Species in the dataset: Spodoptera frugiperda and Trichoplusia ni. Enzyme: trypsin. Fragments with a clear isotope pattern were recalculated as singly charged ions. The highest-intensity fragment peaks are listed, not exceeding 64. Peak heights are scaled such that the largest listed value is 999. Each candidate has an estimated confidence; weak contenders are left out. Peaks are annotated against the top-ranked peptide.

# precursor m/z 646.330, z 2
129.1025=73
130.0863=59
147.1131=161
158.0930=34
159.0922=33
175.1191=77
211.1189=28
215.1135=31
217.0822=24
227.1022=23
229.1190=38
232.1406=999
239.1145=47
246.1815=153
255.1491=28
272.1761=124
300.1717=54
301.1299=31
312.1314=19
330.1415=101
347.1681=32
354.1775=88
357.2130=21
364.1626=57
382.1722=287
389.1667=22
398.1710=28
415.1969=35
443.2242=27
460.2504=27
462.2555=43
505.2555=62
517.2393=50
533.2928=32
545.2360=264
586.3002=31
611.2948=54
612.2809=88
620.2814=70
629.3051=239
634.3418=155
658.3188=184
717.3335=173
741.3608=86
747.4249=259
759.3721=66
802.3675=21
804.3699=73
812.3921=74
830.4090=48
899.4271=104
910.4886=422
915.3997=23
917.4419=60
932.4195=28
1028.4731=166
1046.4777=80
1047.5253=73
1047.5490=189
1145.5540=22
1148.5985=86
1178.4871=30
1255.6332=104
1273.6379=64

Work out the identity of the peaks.
147.11 [y1 +K], 246.18 [y2 +V], 462.26 [y4 +SE], 533.29 [y5 +A], 634.34 [y6 +T], 747.42 [y7 +I], 910.49 [y8 +Y], 1047.55 [y9 +H], 1148.60 [y10 +T], 382.17 [b3 +(+42.01)-TTH], 545.24 [b4 +Y], 658.32 [b5 +I], 759.37 [b6 +T], 830.41 [b7 +A], 917.44 [b8 +S], 1046.48 [b9 +E], 1145.55 [b10 +V], 129.10 [y1-H2O], 130.09 [y1-NH3], 357.21 [y3-H2O], 227.10 [b2-H2O], 364.16 [b3-H2O], 741.36 [b6-H2O], 812.39 [b7-H2O], 899.43 [b8-H2O], 1028.47 [b9-H2O], 354.18 [a3], 517.24 [a4], 211.12 [int TH-CO], 217.08 [int SE], 229.12 [int EV], 239.11 [int TH], 301.13 [int HY], 389.17 [int TASE]

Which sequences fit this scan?
1. (+42.01)-TTHYITASEVK (firm)

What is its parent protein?
Cytochrome b5 (LOC113503652, A0A7E5WL61, Trichoplusia ni), residues 2 to 12.

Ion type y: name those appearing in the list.
y1, y2, y4, y5, y6, y7, y8, y9 and y10.